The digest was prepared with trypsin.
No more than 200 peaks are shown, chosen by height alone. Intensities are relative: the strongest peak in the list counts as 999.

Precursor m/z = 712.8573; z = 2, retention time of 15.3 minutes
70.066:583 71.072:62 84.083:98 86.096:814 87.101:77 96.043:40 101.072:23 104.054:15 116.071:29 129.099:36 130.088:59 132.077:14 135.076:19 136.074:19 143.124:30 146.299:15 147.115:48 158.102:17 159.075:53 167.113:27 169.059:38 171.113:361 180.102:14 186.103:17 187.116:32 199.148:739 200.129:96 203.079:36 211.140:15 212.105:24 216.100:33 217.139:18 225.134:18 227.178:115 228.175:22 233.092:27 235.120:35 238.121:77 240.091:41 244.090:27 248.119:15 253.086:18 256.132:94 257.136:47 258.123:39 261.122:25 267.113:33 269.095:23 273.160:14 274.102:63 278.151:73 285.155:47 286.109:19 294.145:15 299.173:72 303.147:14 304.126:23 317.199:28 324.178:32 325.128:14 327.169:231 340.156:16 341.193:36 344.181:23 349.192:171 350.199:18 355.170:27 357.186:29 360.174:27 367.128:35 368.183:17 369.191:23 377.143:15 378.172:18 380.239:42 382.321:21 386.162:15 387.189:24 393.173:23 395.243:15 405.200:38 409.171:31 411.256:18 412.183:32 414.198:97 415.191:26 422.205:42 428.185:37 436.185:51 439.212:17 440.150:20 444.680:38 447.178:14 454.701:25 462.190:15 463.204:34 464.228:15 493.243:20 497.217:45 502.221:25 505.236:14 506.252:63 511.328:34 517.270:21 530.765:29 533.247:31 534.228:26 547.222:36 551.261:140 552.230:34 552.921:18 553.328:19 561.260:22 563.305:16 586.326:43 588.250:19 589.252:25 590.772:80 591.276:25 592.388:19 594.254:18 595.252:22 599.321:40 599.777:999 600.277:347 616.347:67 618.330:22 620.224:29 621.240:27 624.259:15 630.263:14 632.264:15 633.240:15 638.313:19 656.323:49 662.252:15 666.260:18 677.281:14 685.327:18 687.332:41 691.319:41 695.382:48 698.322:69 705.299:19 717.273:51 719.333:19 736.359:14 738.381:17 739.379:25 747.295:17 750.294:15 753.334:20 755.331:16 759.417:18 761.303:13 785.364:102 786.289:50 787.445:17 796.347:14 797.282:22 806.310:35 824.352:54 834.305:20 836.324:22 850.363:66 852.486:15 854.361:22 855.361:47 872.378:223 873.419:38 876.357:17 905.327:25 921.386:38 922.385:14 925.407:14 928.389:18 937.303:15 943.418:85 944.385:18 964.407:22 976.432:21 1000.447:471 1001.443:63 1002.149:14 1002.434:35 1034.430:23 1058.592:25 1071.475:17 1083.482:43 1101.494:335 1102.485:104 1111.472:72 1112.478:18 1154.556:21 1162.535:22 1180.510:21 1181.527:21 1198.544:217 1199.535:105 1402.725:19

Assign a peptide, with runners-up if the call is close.
1) ILPTGASSFSDAMK | firm, 99%

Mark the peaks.
imm(P) (70.066), imm(K-NH3) (84.083), imm(L/I) (86.096), imm(L/I) iso1 (87.101), imm(M) (104.054), y1-NH3 (130.088), y1 (147.115), int TG (159.075), int GAS (216.100), b2 (227.178), int PTG-H2O (238.121), int PTG (256.132), y2-NH3 (261.122), int SDA (274.102), y2 (278.151), int PTGA (327.169), y3 (349.192), y3 iso1 (350.199), y7^2 (393.173), int SSFS (409.171), int PTGAS (414.198), y8-NH3^2 (428.185), y4-NH3 (447.178), y9-H2O^2 (463.204), y4 (464.228), y5-H2O (533.247), y5-NH3 (534.228), y5 (551.261), b6 (553.328), y12-H2O^2 (590.772), y12-H2O^2 iso1 (591.276), y12^2 (599.777), y12^2 iso1 (600.277), y13^2 (656.323), y6 (698.322), y7 (785.364), y8-H2O (854.361), y8-NH3 (855.361), y8 (872.378), y9-H2O (925.407), y9 (943.418), y10 (1000.447), y10 iso1 (1001.443), y10 iso2 (1002.434), y11-H2O (1083.482), y11 (1101.494), y11 iso1 (1102.485), y12-H2O (1180.510), y12-NH3 (1181.527), y12 (1198.544), y12 iso1 (1199.535)

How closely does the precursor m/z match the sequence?
The error is -1.2 ppm, given a calculated m/z of 712.8581.